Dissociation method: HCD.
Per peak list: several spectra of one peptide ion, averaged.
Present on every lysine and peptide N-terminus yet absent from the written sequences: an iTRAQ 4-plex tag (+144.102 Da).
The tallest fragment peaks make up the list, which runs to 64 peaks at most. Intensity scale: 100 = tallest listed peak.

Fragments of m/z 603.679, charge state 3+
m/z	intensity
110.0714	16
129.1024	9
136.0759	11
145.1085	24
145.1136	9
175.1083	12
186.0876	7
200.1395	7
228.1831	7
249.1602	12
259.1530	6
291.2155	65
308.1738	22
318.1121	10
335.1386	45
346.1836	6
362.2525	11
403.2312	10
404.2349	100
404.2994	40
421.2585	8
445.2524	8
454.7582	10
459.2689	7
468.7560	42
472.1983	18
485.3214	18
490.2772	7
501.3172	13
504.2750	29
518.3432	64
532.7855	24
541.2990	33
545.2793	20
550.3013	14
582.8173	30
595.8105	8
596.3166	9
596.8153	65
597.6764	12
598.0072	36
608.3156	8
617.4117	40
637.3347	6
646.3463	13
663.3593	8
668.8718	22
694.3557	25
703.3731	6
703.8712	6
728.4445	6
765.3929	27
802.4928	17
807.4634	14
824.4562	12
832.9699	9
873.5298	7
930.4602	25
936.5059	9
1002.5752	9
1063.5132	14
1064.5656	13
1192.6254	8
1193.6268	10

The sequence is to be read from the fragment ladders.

Taking the precursor at m/z 603.679 with its charge of 3+, we get a neutral mass of 1808.015 Da.

Beginning at water plus a proton (19.018), read the y ions from the C-terminus:
y1 291.2155: +272.1977 = K(+144.10)
y2 404.2994: +113.0839 = L/I
y3 518.3432: +114.0438 = N
y4 617.4117: +99.0685 = V
y6 802.4928: +185.0811 = a gap consistent with A + N, or G + Q
y7 873.5298: +71.0370 = A
y8 1002.5752: +129.0454 = E
Step from the final y ion to the whole peptide (MH+): 806.45 = an unassigned stretch

b series (read from the N-terminus; start 1.007, a proton):
b? 807.4634: +806.4561 = an unassigned stretch
b? 936.5059: +129.0425 = E
b? 1064.5656: +128.0597 = a gap consistent with Q, or A + G
b? 1192.6254: +128.0598 = Q

Given the precursor mass, the b ion at 1064.5656 and the y ion at 802.4928 break bonds that are 57.03 apart: G

Partial sequence: [806.4561 Da]EAGQVNLK. L stands for leucine or isoleucine, which have the same mass.

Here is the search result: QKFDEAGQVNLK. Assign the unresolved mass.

806.4561 Da is (+144.10)-QK(+144.10)FD, whose residues add up to 806.453.
Whole peptide: calculated 1808.016 Da, measured 1808.015.

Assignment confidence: 0.99
Peaks accounted for:
145.1085: intact tag
186.0876: internal GQ
291.2155: y1
404.2349: b4++
404.2994: y2
468.7560: b5++
501.3172: y3-NH3
504.2750: b6++
518.3432: y3
532.7855: b7++
550.3013: y9-H2O++
596.8153: b8++
597.6764: parent-H2O+++
598.0072: parent-NH3+++
617.4117: y4
646.3463: b9++
703.3731: b10++
703.8712: b10++ isotope
728.4445: y5-NH3
802.4928: y6
807.4634: b4
873.5298: y7
936.5059: b5
1002.5752: y8
1064.5656: b7
1192.6254: b8
1193.6268: b8 isotope